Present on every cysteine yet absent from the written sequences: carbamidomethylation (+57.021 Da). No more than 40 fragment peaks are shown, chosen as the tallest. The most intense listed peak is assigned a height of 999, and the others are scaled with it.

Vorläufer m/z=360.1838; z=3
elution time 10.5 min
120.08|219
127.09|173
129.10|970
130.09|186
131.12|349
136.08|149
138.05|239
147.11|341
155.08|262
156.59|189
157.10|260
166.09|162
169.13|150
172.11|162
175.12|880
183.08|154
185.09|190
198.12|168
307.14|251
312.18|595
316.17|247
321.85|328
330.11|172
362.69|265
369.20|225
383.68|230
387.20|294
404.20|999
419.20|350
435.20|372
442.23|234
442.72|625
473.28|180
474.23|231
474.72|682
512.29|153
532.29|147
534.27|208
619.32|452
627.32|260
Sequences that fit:
  LQAM[+15.9949]SKPCK - secure, 99%
PTMs: oxidation on M4 | Elemental formula: C44H79N13O14S2 | Precursor error: -1.4 ppm | Intensity explained: 40% | Bond coverage: 7 of 8 | Organism: Legionella pneumophila | Neutral mass: 1077.530 Da | Residues whose order the peaks leave open: L1-Q2
Peaks accounted for:
147.11: y1
307.14: y2
404.20: y3
532.29: y4
619.32: y5
383.68: y6^2
419.20: y7^2
129.10: y1-H2O
130.09: y1-NH3
387.20: y7-CH4SO^2
474.23: y8-H2O^2
474.72: y8-NH3^2

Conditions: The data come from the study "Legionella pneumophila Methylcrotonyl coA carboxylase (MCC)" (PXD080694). The study covers Legionella pneumophila subsp. pneumophila and Legionella pneumophila subsp. pneumophila str. Philadelphia 1. Conditions of this sample: strain: Philadelphia 1 (ATCC 33152); extract: StrepXT affinity purification, SDS-PAGE gel band. Digestion protease: trypsin. Which instrument? Orbitrap Exploris 240.